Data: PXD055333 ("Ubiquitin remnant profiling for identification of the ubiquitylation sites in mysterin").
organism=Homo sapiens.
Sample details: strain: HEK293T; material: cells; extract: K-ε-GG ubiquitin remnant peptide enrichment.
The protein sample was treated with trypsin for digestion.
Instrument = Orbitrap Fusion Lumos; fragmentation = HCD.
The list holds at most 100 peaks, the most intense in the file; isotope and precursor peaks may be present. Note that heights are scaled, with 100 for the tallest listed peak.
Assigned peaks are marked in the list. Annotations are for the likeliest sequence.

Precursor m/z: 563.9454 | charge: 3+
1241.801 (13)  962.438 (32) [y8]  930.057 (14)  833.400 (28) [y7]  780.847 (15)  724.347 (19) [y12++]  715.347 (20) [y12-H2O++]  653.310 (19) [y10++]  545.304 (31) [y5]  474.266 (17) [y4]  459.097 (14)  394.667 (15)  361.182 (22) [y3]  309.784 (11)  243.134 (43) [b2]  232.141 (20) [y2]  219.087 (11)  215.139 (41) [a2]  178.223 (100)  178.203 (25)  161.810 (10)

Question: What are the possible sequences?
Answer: LEAATK(gg)EC(cam)QALEGR, almost certain

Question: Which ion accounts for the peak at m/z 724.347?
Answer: The peak at m/z 724.347 is y12++: the last 12 residues (AATKECQALEGR), charge 2+.